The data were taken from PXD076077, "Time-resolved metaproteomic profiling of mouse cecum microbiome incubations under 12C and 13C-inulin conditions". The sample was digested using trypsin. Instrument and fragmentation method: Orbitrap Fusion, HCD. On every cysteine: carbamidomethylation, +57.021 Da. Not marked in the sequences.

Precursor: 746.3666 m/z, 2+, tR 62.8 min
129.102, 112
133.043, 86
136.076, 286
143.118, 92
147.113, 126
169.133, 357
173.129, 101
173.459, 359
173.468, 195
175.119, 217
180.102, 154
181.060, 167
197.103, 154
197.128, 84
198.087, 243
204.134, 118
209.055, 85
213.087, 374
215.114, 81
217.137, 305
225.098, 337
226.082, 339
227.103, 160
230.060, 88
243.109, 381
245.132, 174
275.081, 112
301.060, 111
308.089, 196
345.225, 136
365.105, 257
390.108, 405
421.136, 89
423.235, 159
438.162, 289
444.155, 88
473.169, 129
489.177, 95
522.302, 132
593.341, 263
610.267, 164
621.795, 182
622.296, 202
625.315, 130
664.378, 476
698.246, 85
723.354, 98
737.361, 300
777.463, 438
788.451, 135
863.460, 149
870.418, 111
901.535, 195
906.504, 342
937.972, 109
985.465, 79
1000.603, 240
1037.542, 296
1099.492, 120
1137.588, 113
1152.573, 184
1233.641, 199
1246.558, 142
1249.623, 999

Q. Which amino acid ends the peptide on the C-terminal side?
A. Residue: arginine (R).

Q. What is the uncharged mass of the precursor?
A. 1490.719 Da. Working: subtract the proton mass 1.00728 from the m/z, then multiply by 2.

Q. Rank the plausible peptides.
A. QNPDMELAAVFTR
Certainty: almost certain

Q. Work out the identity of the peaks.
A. y1 +R (175.119) | y3 +FT (423.235) | y4 +V (522.302) | y5 +A (593.341) | y6 +A (664.378) | y7 +L (777.463) | y8 +E (906.504) | y9 +M (1037.542) | y10 +D (1152.573) | y11 +P (1249.623) | y11^2+ (625.315) | b2 +QN (243.109) | b2-18 (225.098) | b2-17 (226.082) | b4-17 (438.162) | b6-17 (698.246) | a2 (215.114) | precursor-18^2+ (737.361) | int(PD) (213.087) | int(PDME) (473.169)
Probable co-eluting peptide: LMFNDFLSSSSDK [z=2] - y1 (147.113) | b2 (245.132) | y6 (610.267) | y7 (723.354) | y8 (870.418) | y10 (1099.492) | y11 (1246.558)